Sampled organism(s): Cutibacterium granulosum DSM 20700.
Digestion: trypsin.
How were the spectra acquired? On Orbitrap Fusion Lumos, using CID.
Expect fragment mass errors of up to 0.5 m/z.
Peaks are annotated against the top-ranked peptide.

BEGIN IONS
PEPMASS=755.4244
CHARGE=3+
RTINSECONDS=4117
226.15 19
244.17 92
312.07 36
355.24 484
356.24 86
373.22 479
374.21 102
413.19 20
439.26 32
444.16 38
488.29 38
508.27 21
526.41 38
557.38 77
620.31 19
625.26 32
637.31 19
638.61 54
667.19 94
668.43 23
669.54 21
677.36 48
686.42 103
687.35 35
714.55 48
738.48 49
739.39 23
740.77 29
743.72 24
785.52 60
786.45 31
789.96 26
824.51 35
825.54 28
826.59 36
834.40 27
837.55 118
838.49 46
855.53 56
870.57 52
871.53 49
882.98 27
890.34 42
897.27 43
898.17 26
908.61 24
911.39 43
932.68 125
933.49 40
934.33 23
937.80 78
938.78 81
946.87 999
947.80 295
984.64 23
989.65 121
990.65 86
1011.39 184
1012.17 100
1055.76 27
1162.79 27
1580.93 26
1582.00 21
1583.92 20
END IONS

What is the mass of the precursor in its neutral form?
Multiplying (m/z − 1.00728) by 3 gives a neutral mass of 2263.251 Da.

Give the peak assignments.
244.17 [y2 +PK] | 373.22 [y3 +E] | 444.16 [y4 +A] | 557.38 [y5 +L] | 686.42 [y6 +E] | 785.52 [y7 +V] | 932.68 [y8 +F] | 989.65 [y9 +G] | 714.55 [y13²⁺] | 526.41 [b5] | 738.48 [b7 +PD] | 837.55 [b8 +V] | 1162.79 [b11 +PVE] | 638.61 [b12²⁺ +L] | 667.19 [b13²⁺ +G] | 789.96 [b15²⁺ +FV] | 946.87 [b18²⁺ +ELA] | 1011.39 [b19²⁺ +E] | 226.15 [y2-H2O] | 355.24 [y3-H2O] | 374.21 [y3 iso1] | 687.35 [y6 iso1] | 739.39 [b7 iso1] | 786.45 [y7 iso1] | 838.49 [b8 iso1] | 933.49 [y8 iso1]

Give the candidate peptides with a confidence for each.
* VANKLPDVPVELGFVELAEPK (confidence 0.99)

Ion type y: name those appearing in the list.
y2, y3, y4, y5, y6, y7, y8, y9 and y13.

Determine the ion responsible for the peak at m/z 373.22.
At m/z 373.22 the ion is y3, which denotes the last 3 residues (EPK), charge 1+.

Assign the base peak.
The ion b18²⁺ gives the peak at m/z 946.87; it corresponds to the first 18 residues (VANKLPDVPVELGFVELA), charge 2+.

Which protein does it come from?
precorrin-2 dehydrogenase (H641_08812, U1GAG4), residues 35 to 55; number of other genes with the same peptide: 1.